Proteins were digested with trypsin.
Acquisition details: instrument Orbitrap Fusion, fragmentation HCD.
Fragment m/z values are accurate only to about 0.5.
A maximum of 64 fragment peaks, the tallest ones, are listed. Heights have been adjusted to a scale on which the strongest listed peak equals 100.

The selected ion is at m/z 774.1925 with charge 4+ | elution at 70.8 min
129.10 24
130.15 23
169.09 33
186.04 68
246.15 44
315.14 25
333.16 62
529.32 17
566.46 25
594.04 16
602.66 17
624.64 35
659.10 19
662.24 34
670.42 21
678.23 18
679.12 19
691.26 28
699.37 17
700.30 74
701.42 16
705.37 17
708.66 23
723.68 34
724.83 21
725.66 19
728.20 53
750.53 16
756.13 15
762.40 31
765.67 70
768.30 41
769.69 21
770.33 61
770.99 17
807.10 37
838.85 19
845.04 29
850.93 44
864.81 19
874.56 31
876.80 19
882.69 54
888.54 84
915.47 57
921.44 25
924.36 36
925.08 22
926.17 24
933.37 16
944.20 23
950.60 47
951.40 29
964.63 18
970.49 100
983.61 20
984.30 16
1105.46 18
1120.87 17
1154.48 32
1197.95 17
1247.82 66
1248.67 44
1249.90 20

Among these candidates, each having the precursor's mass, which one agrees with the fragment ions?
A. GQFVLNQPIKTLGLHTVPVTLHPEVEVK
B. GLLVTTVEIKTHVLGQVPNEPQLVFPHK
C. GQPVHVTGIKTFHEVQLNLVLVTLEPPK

GQFVLNQPIKTLGLHTVPVTLHPEVEVK, labeled A.

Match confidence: 99%
Peak annotations: 970.49 = y26³⁺, 888.54 = y24³⁺, 700.30 = y6, 186.04 = b2, 1247.82 = y11, 333.16 = b3, 950.60 = y8, 1248.67 = y11 isotope, 246.15 = y2, 924.36 = b17²⁺, 169.09 = b2-NH3, 1154.48 = y21²⁺, 874.56 = b16²⁺, 951.40 = y8 isotope, 921.44 = y25³⁺, 315.14 = b3-H2O, 129.10 = y1-H2O, 670.42 = b12²⁺, 1105.46 = y20²⁺, 1197.95 = b22²⁺, 529.32 = y14³⁺, 701.42 = y6 isotope